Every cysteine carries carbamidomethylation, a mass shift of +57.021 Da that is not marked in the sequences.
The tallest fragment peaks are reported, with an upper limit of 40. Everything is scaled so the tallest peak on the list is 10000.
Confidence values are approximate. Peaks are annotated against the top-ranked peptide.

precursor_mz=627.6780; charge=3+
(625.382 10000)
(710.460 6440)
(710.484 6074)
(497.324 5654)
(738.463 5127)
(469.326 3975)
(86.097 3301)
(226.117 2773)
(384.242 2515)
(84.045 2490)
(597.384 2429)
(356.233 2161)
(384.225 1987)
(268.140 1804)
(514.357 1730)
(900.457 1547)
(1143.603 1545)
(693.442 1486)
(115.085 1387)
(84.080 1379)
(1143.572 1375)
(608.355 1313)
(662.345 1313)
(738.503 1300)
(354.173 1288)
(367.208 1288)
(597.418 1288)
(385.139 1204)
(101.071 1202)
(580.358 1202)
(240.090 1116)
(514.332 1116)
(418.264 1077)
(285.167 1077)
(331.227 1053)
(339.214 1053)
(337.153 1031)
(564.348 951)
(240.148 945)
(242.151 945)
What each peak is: 418.264 is y4 | 662.345 is y6 +DE | 1143.572 is y10 | 285.167 is b2 +RQ | 384.242 is b3 +V | 497.324 is b4 +I | 625.382 is b5 +Q | 738.463 is b6 +L | 900.457 is y8-H2O | 268.140 is b2-NH3 | 367.208 is b3-NH3 | 608.355 is b5-NH3 | 469.326 is a4 | 597.384 is a5 | 242.151 is internal IQ | 84.045 is Imm-E-H2O | 84.080 is Imm-K-NH3 | 86.097 is Imm-L/I | 101.071 is Imm-Q
Peptide candidates:
1. RQVIQLPQQQDESALK (confidence 90%)
Mods: none
Precursor mass error: +0.3 ppm
Intensity explained: 56%
Bond coverage: 7 of 15
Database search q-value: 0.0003
Measured neutral mass: 1880.012 Da

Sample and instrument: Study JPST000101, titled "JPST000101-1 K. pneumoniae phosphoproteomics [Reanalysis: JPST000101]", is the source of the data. Derived from Klebsiella pneumoniae. The sample: extract: phosphopeptide enrichment. Digest: trypsin. Recorded on TripleTOF 5600.